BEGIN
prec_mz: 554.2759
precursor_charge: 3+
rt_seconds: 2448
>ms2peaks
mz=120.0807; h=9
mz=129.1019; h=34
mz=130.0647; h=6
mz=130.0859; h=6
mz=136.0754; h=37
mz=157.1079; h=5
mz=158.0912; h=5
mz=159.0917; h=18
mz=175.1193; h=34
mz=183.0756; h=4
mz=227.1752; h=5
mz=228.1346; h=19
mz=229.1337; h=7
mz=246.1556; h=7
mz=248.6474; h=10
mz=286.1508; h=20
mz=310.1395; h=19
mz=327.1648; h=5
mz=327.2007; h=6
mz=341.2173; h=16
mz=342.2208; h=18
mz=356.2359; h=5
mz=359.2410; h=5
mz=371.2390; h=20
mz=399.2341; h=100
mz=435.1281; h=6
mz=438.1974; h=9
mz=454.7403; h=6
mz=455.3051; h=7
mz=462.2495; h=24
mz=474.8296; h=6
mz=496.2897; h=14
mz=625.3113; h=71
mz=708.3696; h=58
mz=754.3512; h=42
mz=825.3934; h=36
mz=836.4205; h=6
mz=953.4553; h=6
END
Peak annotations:
ion	m/z
immonium Y	136.0754
y1-H2O+	157.1079
y1-NH3+	158.0912
y1+	175.1193
y2-NH3+	229.1337
y2+	246.1556
b4++	248.6474
b2+	286.1508
internal-PPD	310.1395
y3+	359.2410
a3+	371.2390
b3+	399.2341
internal-PPDQ	438.1974
y4+	462.2495
b4+	496.2897
y5+	625.3113
b6+	708.3696
y6+	754.3512
y7+	825.3934
b7+	836.4205
y8+	953.4553
Proposed sequence: RELPPDQAEYCIAR
Match confidence: high, 99%
Modifications: none | Calculated monoisotopic mass: 1659.8039 Da | Precursor mass error: +1.2 ppm | Bonds covered: 11 of 13

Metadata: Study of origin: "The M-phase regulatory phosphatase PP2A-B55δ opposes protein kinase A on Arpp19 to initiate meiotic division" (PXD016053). Biological source: Xenopus laevis. The study asks which phosphatase dephosphorylates Arpp19 at serine 109 to release Xenopus oocytes from prophase arrest in response to progesterone, and identifies PP2A-B55δ. Proteomic analysis by LC-MS/MS was used in support of this work. The digest was prepared with trypsin. The instrument used was Q Exactive Plus.